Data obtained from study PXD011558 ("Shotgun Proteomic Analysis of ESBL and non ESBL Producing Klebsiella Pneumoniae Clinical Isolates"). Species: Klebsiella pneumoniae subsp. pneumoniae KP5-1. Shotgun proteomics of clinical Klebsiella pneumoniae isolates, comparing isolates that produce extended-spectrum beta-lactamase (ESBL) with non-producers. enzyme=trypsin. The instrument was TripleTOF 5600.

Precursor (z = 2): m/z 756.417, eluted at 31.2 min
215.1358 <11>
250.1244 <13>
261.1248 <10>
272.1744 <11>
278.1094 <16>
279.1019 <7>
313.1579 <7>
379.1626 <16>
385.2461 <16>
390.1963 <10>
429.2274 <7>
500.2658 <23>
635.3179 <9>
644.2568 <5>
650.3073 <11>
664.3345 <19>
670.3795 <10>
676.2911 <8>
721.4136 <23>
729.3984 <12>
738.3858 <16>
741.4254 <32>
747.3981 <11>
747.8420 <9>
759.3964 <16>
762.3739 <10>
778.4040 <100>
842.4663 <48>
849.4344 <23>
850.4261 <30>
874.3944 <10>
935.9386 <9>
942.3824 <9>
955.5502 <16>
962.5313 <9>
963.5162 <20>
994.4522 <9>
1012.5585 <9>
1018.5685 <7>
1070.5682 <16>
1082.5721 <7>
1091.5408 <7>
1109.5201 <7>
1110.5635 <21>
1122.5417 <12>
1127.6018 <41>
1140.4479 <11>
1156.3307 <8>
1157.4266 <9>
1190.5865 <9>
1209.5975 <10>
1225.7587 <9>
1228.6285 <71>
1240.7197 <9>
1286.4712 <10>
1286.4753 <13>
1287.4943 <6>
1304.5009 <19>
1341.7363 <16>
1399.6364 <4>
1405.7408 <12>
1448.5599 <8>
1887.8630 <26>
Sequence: AVITGDITQIDLPR
Estimated confidence: very strong, 99%
Competing matches: none
Molecular formula: C66H114N18O22 | Monoisotopic mass: 1510.8355 Da | Bonds covered: 10 of 13 | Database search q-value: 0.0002 | Neutral mass: 1510.819 Da | Residues the ladder does not order: A1-V2, Q9-I10, P13-R14
Marked peaks: 272.1744 [y2+] | 385.2461 [b4+] | 500.2658 [y4+] | 670.3795 [b7+] | 741.4254 [y6+] | 747.3981 [p-H2O++] | 842.4663 [y7+] | 955.5502 [y8+] | 1012.5585 [b10+] | 1070.5682 [y9+] | 1110.5635 [b11-NH3+] | 1127.6018 [b11+] | 1228.6285 [y11+] | 1240.7197 [b12+] | 1341.7363 [y12+]